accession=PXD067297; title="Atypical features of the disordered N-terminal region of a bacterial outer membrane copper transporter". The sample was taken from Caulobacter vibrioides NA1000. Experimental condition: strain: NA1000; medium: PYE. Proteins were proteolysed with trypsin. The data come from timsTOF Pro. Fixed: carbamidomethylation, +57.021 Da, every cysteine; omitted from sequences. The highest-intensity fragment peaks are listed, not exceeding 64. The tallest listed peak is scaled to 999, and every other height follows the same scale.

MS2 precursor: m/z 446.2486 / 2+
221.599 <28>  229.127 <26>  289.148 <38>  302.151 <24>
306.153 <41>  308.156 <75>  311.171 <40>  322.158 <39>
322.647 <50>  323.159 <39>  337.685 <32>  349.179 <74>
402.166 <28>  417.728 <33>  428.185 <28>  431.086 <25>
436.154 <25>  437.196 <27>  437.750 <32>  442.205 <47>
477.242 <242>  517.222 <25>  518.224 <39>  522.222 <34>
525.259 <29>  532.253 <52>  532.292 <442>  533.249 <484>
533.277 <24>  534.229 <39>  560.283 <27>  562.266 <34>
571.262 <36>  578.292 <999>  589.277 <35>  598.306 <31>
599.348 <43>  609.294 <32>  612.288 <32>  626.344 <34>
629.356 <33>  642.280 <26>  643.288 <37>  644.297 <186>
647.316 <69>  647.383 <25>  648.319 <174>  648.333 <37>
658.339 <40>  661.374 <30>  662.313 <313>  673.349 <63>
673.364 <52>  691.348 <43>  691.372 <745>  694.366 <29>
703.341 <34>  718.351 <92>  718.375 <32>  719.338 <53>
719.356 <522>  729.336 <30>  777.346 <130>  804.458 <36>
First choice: SLITQSSR 0.99
PTMs: none
Molecular formula: C36H66N12O14
Monoisotopic mass: 890.4821 Da
Mass error: +0.6 ppm
From protein: Methyl-accepting chemotaxis protein (CCNA_02402, A0A0H3CAJ9)
Species: Caulobacter vibrioides
Order taken from the database: S6-R8
Matched peaks: {"349.18": "y3", "477.24": "y4", "560.28": "y5-H2O", "578.29": "y5", "673.36": "y6-H2O", "691.37": "y6", "804.46": "y7"}